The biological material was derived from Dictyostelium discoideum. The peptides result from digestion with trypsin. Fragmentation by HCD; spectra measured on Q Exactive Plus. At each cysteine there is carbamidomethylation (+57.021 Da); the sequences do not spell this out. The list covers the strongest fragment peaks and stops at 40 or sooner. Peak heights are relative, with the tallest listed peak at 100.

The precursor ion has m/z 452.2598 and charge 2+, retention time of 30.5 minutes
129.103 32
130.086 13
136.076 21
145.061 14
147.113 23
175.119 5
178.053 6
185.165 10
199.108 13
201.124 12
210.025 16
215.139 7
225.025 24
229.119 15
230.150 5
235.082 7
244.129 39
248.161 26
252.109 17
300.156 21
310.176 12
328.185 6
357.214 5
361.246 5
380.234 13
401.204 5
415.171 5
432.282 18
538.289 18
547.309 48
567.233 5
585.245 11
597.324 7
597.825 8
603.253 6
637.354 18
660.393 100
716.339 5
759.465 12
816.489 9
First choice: SGVIDALTK
P(correct): 99%
Modified residues: none | Calculated mass: 902.5073 Da | Precursor mass error: -2.5 ppm | Intensity explained: 66% | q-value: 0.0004 | Protein: c-Myc-binding protein homolog (mycbp, Q54I57)
Ion assignments:
* 129.103 = y1-H2O
* 130.086 = y1-NH3
* 145.061 = b2
* 147.113 = y1
* 201.124 = int. ID-CO
* 215.139 = int. LT
* 229.119 = int. ID
* 230.150 = y2-H2O
* 244.129 = b3
* 248.161 = y2
* 300.156 = int. IDA
* 328.185 = int. VID
* 357.214 = b4
* 361.246 = y3
* 380.234 = y7²⁺
* 401.204 = int. DALT
* 432.282 = y4
* 547.309 = y5
* 660.393 = y6
* 759.465 = y7
* 816.489 = y8
Probable second peptide in the scan: NHYSTLVDIYK, 3+, precursor 451.57. Ions: b2 252.109, y2 310.176, b3 415.171, y4 538.289, b5 603.253, y5 637.354, b6 716.339